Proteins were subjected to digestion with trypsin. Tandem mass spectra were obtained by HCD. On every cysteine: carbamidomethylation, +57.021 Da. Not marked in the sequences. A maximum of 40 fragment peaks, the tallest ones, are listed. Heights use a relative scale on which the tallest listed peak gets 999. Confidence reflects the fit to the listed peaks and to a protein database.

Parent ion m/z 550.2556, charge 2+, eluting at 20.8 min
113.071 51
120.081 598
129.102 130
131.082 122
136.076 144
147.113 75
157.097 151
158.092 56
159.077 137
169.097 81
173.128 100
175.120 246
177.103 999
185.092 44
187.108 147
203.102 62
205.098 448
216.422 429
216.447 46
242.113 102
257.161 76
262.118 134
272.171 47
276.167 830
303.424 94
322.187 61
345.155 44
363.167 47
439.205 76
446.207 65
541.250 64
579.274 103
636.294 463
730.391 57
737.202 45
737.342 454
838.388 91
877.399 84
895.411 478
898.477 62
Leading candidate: GFASTSGSNSGK
Match probability: 80%
Alternatives: none in contention
Labelled peaks:
147.113	y(1)
636.294	y(7)
737.342	y(8)
895.411	y(10)
205.098	b(2)
363.167	b(4)
129.102	y(1)-H2O
187.108	y(2)-NH3
877.399	y(10)-H2O
439.205	y(10)-H2O 2+
345.155	b(4)-H2O
446.207	b(5)-H2O
177.103	a(2)
541.250	precursor-H2O 2+
131.082	int AS-CO
159.077	int AS
120.081	imm. F